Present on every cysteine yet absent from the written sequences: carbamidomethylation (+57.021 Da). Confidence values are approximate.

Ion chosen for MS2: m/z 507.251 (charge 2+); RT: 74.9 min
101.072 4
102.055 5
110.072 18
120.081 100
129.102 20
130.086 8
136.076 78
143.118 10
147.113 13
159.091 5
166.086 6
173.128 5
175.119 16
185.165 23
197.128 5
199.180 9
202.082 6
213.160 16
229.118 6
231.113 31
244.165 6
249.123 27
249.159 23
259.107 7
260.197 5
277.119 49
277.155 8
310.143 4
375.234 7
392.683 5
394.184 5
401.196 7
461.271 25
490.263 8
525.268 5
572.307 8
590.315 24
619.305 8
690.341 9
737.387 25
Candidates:
1) EFFESNIK, 99%
Share of listed intensity explained: 49% | Backbone bonds with an ion: 5 of 7 | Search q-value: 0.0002 | Protein match: Tetraspanin-14 (Tspan14, Q8QZY6) | Protein positions: 125-132 | Organism: Mus musculus | Neutral mass: 1012.487 Da | Residues whose order the peaks leave open: E1-F2, S5-N6
Assignments:
- 102.055: a(1)
- 120.081: F immonium
- 129.102: y(1)-H2O
- 130.086: y(1)-NH3
- 147.113: y(1)
- 202.082: int. SN
- 249.123: a(2)
- 259.107: b(2)-H2O
- 260.197: y(2)
- 277.119: b(2)
- 461.271: y(4)
- 572.307: y(5)-H2O
- 590.315: y(5)
- 737.387: y(6)
Further peaks fit a co-eluting peptide: HKWNDFAEDSLR/3 at m/z 506.58, with y(1) 175.119, y(3) 375.234, y(4) 490.263, y(5) 619.305, y(6) 690.341

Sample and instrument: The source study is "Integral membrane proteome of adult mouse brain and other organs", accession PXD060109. Sample from Mus musculus. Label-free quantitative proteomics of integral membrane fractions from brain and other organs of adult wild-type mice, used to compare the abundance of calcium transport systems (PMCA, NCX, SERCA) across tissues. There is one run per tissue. Enzymatic digestion was performed using trypsin.